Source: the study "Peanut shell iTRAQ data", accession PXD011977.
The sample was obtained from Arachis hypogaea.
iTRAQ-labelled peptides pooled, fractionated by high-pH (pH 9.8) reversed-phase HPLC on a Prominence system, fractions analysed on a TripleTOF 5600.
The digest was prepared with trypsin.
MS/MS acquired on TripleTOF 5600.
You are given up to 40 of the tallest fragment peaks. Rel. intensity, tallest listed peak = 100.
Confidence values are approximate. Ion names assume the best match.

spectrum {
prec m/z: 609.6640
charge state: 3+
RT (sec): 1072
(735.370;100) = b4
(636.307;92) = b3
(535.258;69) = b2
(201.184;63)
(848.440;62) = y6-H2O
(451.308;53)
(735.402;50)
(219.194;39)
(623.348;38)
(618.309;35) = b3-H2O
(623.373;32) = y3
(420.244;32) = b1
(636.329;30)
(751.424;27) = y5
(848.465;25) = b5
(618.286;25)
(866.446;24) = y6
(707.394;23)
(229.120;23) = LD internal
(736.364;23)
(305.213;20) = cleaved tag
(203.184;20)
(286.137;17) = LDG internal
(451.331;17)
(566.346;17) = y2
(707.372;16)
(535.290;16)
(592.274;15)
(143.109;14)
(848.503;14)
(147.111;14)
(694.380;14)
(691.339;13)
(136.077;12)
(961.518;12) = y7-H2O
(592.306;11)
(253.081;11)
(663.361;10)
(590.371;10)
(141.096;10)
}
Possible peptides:
- [+304.2054]-DDTVILDGAGDK[+304.2054] - 99%
Mods: an iTRAQ 8-plex tag on the N-terminus and an iTRAQ 8-plex tag on K12 | Bonds covered: 9 of 11 | Precursor neutral mass: 1825.970 Da